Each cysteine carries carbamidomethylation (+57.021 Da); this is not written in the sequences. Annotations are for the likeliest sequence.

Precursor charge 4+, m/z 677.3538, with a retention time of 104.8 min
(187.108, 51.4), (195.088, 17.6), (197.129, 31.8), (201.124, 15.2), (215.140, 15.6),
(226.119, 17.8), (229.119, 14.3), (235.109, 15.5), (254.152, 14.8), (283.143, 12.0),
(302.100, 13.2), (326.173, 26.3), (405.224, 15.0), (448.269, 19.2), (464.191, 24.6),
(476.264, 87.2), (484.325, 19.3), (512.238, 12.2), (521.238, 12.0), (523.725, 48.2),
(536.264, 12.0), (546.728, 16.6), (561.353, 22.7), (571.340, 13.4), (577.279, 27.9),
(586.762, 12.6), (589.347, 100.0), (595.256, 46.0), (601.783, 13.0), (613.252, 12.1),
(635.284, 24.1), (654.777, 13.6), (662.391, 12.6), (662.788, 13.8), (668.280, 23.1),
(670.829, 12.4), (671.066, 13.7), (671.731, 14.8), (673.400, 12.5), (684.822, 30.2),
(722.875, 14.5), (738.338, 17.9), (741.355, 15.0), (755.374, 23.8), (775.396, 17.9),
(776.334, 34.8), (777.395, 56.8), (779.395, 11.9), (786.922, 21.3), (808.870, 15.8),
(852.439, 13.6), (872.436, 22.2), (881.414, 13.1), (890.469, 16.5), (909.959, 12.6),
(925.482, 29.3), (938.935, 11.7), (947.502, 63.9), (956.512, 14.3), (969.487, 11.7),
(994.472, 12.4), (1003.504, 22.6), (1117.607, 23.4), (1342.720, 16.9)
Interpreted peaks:
- y8, 956.512
- y16^2, 909.959
- b2 +HG, 195.088
- b4 +PL, 405.224
- b5 +A, 476.264
- b6 +L, 589.347
- b10^2, 521.238
- b11^2 +M, 586.762
- b12^2 +P, 635.284
- b13^2 +V, 684.822
- b14^2 +I, 741.355
- y18-NH3^2, 994.472
- b6-H2O, 571.340
- b10-H2O^2, 512.238
- a5, 448.269
- a6, 561.353
- internal APN, 283.143
Proposed sequence: HGPLALIDADMPVIVVAPNNELLEK and a calcium ion in place of two protons (+37.947 Da), position not fixed by the fragments, probability 0.40

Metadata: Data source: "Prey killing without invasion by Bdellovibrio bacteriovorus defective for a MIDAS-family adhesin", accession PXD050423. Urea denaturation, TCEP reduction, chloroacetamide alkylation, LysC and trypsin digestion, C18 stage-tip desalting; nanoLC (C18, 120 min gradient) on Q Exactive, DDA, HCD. Conditions of this sample: organism: Escherichia coli prey with Bdellovibrio bacteriovorus predator; strain: B. bacteriovorus HD100 Δbd0875 on E. coli S17-1; material: empty bdelloplasts enriched by Percoll gradient; genotype: predator deletion of bd0875 (MIDAS adhesin). Digestion: trypsin. Measured on Q Exactive (HCD).